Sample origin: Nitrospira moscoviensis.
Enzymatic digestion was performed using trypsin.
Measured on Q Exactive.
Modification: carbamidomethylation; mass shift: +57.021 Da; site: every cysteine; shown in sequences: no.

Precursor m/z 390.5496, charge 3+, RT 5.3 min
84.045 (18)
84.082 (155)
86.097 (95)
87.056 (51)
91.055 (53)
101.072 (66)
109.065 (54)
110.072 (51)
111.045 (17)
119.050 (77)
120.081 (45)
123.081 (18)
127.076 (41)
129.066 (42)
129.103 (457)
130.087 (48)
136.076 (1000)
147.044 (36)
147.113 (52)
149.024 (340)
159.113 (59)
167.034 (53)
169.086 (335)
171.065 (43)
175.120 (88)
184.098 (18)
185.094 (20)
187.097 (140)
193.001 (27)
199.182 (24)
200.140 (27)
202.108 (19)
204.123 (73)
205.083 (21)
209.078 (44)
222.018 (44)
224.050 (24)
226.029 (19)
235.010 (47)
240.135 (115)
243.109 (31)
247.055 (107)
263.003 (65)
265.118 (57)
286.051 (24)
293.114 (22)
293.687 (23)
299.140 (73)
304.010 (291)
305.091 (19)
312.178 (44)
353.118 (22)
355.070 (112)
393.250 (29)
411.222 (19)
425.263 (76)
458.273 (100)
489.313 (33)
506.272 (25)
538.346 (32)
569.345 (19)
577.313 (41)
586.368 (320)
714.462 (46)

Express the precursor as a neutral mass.
1168.627 Da, the result of (m/z minus 1.00728) times 3.

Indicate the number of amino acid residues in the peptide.
A total of 9 residues.

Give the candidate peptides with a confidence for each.
1. YYEKPSVRK 0.99

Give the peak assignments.
  136.08 Imm-Y
  129.10 y1-H2O+
  586.37 y5+
  84.08 Imm-K-NH3
  299.14 a2+
  147.11 y1+
  130.09 y1-NH3+
  714.46 y6+
  489.31 y4+
  293.69 y5++
  569.35 y5-NH3+
  84.05 Imm-E-H2O

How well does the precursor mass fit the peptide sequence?
Computed m/z 390.5486, giving +2.5 ppm error.